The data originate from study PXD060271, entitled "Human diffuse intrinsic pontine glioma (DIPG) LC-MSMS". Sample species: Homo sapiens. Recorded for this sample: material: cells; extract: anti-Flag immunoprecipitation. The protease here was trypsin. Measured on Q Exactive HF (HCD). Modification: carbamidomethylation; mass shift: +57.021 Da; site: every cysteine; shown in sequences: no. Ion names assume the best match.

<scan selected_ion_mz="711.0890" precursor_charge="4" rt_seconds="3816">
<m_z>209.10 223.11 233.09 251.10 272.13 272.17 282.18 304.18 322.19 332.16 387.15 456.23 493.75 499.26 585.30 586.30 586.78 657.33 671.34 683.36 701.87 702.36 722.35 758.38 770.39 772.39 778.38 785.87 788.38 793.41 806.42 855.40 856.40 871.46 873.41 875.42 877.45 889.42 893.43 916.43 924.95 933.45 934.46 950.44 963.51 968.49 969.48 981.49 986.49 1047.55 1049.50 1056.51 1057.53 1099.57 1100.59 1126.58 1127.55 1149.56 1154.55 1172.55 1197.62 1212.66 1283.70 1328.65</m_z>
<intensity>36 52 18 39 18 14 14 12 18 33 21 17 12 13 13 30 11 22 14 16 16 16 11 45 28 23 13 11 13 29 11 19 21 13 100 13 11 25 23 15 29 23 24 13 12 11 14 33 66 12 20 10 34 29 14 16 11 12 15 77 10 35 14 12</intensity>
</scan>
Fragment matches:
209.10	int. HA
223.11	a2
233.09	b2-H2O
251.10	b2
272.13	int. AEA
332.16	b3-H2O
387.15	int. AEAN[Deamidated]
493.75	y9^2+
499.26	y4
586.30	y5
586.78	y11^2+
657.33	y6
722.35	y14^2+
758.38	y7
785.87	b15^2+
855.40	y8-H2O
856.40	y8-H2O M+1
873.41	y8
893.43	y18^2+
968.49	y9-H2O
986.49	y9
1056.51	b9
1057.53	y10
1127.55	b10
1154.55	y11-H2O
1172.55	y11
1328.65	y13
Matches:
1) YSVLQQHAEAN[Deamidated]GVDGVDALDTASHTNK [fairly high]
Modified residues: deamidation on N11; Molecular formula: C119H185N35O46; Calculated monoisotopic mass: 2840.3213 Da; Explained intensity: 54%; Bonds covered: 14 of 26; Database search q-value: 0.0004; Measured neutral mass: 2840.327 Da; Order taken from the database: Y1-S2, V3-E9, N11-V13, H24-K27